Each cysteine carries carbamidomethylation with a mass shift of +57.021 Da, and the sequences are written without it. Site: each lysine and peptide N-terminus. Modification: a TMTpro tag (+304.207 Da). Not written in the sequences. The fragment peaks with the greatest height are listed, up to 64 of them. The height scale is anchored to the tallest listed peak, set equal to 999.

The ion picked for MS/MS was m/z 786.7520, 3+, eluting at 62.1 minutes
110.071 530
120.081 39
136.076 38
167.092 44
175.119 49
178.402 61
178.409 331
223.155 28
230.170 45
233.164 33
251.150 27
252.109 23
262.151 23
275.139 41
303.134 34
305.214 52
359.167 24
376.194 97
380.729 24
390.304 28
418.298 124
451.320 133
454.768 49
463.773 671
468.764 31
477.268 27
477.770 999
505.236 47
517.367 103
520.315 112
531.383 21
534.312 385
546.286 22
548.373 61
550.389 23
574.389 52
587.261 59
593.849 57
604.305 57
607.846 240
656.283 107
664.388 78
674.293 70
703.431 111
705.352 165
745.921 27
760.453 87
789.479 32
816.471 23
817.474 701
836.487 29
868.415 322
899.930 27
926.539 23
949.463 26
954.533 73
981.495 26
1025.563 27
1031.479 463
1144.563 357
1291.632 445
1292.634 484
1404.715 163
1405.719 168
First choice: LVGEGGHLFLYYTVENSR
Est. probability: 0.99
Modified residues: only the fixed ones; Chemical formula: C102[13C]7H165N25[15N]2O31; Theoretical neutral mass: 2357.2340 Da; Precursor mass error: +0.1 ppm; Backbone bonds with an ion: 17 of 17; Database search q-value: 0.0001; Protein match: Ribosomal oxygenase 1 (RIOX1, Q9H6W3); Precursor neutral mass: 2357.234 Da
Identified fragments: {"175.119": "y1", "262.151": "y2", "376.194": "y3", "505.236": "y4", "604.305": "y5", "705.352": "y6", "868.415": "y7", "1031.479": "y8", "1144.563": "y9", "1291.632": "y10", "1404.715": "y11", "418.298": "b1", "517.367": "b2", "574.389": "b3", "703.431": "b4", "760.453": "b5", "817.474": "b6", "954.533": "b7", "477.770": "b7^2", "534.312": "b8^2", "607.846": "b9^2", "664.388": "b10^2", "745.921": "b11^2", "359.167": "y3-NH3", "468.764": "b7-H2O^2", "390.304": "a1", "789.479": "a6", "926.539": "a7", "223.155": "internal HL-CO", "251.150": "internal HL", "252.109": "internal GGH", "110.071": "imm(H)", "120.081": "imm(F)", "136.076": "imm(Y)", "305.214": "cleaved tag", "1292.634": "y10 13C", "1405.719": "y11 13C"}

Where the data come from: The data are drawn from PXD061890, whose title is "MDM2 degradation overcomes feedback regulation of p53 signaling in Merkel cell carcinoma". This sample is of Homo sapiens origin. Cleaved with trypsin. The instrument in this experiment was Orbitrap Fusion Lumos; ions were fragmented by HCD.